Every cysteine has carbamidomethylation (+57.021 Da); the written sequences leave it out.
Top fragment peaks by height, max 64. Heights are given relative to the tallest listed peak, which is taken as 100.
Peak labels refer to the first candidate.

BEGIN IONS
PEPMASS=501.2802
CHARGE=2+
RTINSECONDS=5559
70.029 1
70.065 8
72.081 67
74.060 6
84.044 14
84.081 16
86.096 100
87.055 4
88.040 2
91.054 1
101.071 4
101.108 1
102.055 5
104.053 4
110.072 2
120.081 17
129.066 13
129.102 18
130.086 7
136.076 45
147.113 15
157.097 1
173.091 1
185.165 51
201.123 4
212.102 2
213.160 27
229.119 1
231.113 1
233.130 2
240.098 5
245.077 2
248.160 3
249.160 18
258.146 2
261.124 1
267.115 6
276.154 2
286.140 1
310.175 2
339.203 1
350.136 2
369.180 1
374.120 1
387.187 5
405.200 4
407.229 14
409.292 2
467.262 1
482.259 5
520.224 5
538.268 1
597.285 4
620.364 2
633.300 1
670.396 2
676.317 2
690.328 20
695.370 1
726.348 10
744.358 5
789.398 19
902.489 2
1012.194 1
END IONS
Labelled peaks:
V immonium	72.081
E-H2O immonium	84.044
K-NH3 immonium	84.081
L/I immonium	86.096
D immonium	88.040
K immonium	101.108
E immonium	102.055
y1-H2O	129.102
y1-NH3	130.086
y1	147.113
int. VG	157.097
a2	185.165
int. LD-CO	201.123
b2	213.160
int. LD	229.119
int. DE	245.077
y2-H2O	258.146
y2	276.154
int. GLD	286.140
int. DEE	374.120
y3-H2O	387.187
y3	405.200
y4	520.224
y5	633.300
y6	690.328
y7	789.398
y8	902.489
Interpretation: VLVGLDEEK [99%]
Formula: C44H76N10O16
Calculated mass: 1000.5441 Da
Precursor error: +1.8 ppm
Share of listed intensity explained: 66%
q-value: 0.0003
Order not shown by the fragments: none

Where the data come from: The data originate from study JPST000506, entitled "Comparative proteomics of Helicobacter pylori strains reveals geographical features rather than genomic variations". Sample details: organism: Helicobacter pylori. Enzyme: trypsin.